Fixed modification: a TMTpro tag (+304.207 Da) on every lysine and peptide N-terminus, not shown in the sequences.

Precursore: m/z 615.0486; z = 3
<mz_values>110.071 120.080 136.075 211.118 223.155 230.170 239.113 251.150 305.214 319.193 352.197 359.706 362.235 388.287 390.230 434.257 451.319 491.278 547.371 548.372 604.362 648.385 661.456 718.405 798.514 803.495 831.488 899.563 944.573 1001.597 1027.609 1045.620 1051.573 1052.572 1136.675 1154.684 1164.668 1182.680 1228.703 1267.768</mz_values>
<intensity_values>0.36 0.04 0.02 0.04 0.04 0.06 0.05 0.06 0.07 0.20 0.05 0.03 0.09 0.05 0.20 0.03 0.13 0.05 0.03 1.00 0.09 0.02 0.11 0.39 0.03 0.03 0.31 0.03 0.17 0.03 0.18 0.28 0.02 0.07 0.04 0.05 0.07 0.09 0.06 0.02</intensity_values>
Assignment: EGINILTHLPK
Match probability: 99%
Formula: C72[13C]14H145N17[15N]4O22 | Calculated monoisotopic mass: 1842.1224 Da | Error: +0.8 ppm | Intensity explained: 79%
Annotated peaks: 451.319 y1; 548.372 y2; 661.456 y3; 798.514 y4; 899.563 y5; 434.257 b1; 491.278 b2; 604.362 b3; 718.405 b4; 831.488 b5; 944.573 b6; 1045.620 b7; 1182.680 b8; 648.385 b9^2; 1027.609 b7-H2O; 1164.668 b8-H2O; 803.495 a5; 1154.684 a8; 211.118 internal-TH-CO; 223.155 internal-HL-CO; 239.113 internal-TH; 251.150 internal-HL; 352.197 internal-LTH; 110.071 Imm-H; 305.214 intact tag

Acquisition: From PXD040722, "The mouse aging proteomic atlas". Sample species: Mus musculus. Sample conditions: strain: C57BL/6J; genotype: wild type; mixed in run: ages 6, 15, 24 and 30 months. The digestion used trypsin. Source instrument: Orbitrap Fusion Lumos.